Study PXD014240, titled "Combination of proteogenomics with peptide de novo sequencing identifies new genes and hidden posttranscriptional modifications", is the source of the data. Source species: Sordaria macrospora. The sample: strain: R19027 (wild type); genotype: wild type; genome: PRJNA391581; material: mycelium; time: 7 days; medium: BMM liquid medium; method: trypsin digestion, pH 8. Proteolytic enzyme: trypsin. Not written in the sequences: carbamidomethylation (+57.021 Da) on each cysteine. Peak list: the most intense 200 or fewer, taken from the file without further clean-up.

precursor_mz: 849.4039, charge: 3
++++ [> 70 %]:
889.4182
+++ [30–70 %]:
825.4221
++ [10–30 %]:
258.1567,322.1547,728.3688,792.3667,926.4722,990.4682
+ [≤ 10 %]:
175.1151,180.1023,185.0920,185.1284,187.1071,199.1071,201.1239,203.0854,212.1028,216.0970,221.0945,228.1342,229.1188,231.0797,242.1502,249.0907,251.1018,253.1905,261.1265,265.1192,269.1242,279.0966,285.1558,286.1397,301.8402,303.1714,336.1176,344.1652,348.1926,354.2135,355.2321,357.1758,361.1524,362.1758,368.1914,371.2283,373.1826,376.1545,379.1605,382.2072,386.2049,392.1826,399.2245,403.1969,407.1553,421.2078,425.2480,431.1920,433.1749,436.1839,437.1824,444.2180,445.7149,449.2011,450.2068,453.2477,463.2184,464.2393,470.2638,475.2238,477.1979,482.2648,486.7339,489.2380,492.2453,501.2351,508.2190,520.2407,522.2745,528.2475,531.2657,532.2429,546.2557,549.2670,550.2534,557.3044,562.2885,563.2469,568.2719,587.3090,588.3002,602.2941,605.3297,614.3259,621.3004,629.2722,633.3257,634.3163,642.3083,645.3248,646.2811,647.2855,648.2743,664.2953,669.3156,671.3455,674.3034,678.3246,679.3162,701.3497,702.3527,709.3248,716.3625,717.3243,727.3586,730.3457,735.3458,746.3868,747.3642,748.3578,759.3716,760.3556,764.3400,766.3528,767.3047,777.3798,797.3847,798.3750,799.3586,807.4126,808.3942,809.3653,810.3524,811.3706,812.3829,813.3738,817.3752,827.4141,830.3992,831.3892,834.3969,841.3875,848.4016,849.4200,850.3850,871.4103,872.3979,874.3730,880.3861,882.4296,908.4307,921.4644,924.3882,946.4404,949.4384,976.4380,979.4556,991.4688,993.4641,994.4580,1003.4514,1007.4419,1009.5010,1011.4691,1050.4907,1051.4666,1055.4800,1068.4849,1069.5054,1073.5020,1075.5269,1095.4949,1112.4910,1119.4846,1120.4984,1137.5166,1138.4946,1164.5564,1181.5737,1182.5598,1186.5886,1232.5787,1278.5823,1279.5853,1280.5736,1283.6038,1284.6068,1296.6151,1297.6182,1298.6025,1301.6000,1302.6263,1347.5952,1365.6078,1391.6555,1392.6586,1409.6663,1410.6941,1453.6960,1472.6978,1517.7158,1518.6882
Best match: AIYDGLNTYGLDLM(+15.99)TPGGGIADM(+15.99)R (very strong, 99%)
Modifications: oxidation on M14 and oxidation on M23; Elemental formula: C109H172N28O38S2; Calculated mass: 2545.1829 Da; Error: +2.7 ppm; Share of listed intensity explained: 75%; Bond coverage: 18 of 23; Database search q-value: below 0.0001; Protein's organism: Sordaria macrospora
Assignments: b2 185.1284, TP internal 199.1071, LD-CO internal 201.1239, PGG internal 212.1028, NT internal 216.0970, YG internal 221.0945, LN internal 228.1342, LD internal 229.1188, M(+15.99)T-H2O internal 231.0797, GIA internal 242.1502, M(+15.99)T internal 249.0907, YD-CO internal 251.1018, y2-CH4SO 258.1567, LM(+15.99) internal 261.1265, TY internal 265.1192, PGGG internal 269.1242, YD internal 279.0966, GLN internal 285.1558, DGL internal 286.1397, y2 322.1547, YDG internal 336.1176, LM(+15.99)T-H2O internal 344.1652, b3 348.1926, GIAD internal 357.1758, NTY-H2O internal 361.1524, LM(+15.99)T internal 362.1758, y3-CH4SO 373.1826, DLM(+15.99) internal 376.1545, NTY internal 379.1605, PGGGI internal 382.2072, GLNT internal 386.2049, IYD internal 392.1826, GLDL internal 399.2245, NTYG internal 436.1839, y3 437.1824, y4-CH4SO 444.2180, IYDG internal 449.2011, IYDG internal isotope 450.2068, PGGGIA internal 453.2477, b4 463.2184, y10-H2O++ 486.7339, LDLM(+15.99) internal 489.2380, a5 492.2453, y4 508.2190, b5 520.2407, y5-CH4SO 557.3044, a6 605.3297, y6-CH4SO 614.3259, y5 621.3004, b6 633.3257, y7-CH4SO 671.3455, y13-H2O++ 674.3034, y6 678.3246, y8-CH4SO 728.3688, b7-NH3 730.3457, y7 735.3458, b7 747.3642, y8 792.3667, y9-CH4SO 825.4221, b8-H2O 830.3992, b8-NH3 831.3892, y16-NH3++ 841.3875, y9-H2O 871.4103, y9-NH3 872.3979, y9 889.4182, y10-CH4SO 926.4722, y10 990.4682, y10 isotope 991.4688, b9-H2O 993.4641, b9-NH3 994.4580, b9 1011.4691, b10-H2O 1050.4907, b10-NH3 1051.4666, y11-CH4SO 1073.5020, y11-H2O 1119.4846, b11-NH3 1164.5564, b11 1181.5737, y12-CH4SO 1186.5886, y12-H2O 1232.5787, b12 1296.6151, b12 isotope 1297.6182, y13-H2O 1347.5952, y13 1365.6078, y15-H2O 1517.7158, y15-NH3 1518.6882